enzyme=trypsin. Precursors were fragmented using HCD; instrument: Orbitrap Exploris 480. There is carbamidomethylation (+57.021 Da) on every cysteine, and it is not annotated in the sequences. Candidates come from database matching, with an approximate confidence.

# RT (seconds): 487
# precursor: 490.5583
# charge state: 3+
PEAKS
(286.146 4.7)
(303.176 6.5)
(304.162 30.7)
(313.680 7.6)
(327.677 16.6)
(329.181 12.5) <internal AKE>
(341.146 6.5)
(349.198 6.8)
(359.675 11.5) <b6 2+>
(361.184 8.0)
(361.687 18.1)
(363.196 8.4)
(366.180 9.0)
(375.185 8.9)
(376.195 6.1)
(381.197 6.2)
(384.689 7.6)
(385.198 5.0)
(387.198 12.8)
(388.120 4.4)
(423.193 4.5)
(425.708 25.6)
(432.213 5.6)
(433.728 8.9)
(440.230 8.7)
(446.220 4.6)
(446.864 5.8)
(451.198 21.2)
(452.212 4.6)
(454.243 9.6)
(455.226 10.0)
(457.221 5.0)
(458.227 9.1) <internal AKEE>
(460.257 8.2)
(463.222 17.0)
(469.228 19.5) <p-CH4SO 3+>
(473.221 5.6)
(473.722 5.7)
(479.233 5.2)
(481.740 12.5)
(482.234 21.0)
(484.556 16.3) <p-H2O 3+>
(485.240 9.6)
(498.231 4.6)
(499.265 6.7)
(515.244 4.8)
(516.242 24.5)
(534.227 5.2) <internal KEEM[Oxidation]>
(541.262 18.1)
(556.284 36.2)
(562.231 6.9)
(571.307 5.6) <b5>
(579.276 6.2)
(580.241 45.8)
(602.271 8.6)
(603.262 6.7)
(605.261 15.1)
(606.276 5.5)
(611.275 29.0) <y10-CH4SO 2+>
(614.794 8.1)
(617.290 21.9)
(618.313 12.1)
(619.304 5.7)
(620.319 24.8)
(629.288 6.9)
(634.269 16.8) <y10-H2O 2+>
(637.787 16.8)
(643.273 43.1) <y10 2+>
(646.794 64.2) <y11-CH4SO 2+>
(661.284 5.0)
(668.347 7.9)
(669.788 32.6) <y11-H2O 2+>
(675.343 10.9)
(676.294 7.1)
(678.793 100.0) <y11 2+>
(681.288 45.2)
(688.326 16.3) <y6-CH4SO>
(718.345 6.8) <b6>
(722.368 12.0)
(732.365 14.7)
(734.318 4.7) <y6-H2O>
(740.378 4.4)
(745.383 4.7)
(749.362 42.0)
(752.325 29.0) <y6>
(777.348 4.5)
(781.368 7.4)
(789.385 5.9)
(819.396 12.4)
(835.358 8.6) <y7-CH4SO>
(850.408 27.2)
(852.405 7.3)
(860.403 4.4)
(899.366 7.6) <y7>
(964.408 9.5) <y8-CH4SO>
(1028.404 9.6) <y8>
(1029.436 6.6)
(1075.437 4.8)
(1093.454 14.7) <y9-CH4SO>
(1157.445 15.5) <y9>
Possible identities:
1. IAKEEM[Oxidation]ETEM[Oxidation]AR (prob. 99%)
Modifications: oxidation on M6 and oxidation on M10
Chemical formula: C58H100N16O24S2
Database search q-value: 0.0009
Residues the ladder does not order: E7-R12